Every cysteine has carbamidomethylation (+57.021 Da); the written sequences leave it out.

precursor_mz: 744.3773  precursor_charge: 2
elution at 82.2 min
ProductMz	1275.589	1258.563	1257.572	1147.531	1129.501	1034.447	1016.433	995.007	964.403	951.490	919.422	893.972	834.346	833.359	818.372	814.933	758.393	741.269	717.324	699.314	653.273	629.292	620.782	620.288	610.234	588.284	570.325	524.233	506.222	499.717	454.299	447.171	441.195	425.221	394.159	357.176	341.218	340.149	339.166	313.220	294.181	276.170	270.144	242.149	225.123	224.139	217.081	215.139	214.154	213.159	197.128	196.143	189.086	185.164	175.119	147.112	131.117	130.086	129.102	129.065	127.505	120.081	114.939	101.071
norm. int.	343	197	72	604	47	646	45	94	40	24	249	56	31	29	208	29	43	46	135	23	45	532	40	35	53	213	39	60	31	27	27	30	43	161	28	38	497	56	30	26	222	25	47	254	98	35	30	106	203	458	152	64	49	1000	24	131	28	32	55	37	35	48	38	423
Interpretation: VIQIDTTEYMFK
ID confidence: 0.99
Other contenders: none
Error: +1.5 ppm
Assignments:
ion	m/z
immonium Q	101.07
immonium F	120.08
y1-H2O	129.10
y1-NH3	130.09
y1	147.11
a2	185.16
internal DT-CO	189.09
b2	213.16
internal IQ-CO	214.15
internal DT	217.08
internal IQ	242.15
y2-H2O	276.17
y2	294.18
a3	313.22
b3	341.22
internal QID	357.18
internal TEY	394.16
y3	425.22
internal DTTE	447.17
b4	454.30
y4	588.28
y10-H2O²⁺	629.29
y5-H2O	699.31
y5	717.32
y6	818.37
y7	919.42
y8-H2O	1016.43
y8	1034.45
y9	1147.53
y10-H2O	1257.57
y10-NH3	1258.56
y10	1275.59

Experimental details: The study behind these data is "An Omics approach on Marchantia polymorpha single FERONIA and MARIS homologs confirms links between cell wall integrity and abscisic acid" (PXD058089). In terms of species, the sample is from Marchantia polymorpha. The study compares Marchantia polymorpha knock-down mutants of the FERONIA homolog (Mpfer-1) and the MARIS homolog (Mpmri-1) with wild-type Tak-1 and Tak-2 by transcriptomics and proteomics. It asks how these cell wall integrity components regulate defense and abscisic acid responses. Sample conditions: run type: fraction series; material: thallus with rhizoids; pooled conditions: Tak-1, Tak-2, Mpfer-1, Mpmri-1; extract: strong cation exchange fractionation; fraction: SCX fraction 6. For digestion, trypsin was used. Instrument: Q Exactive Plus, HCD.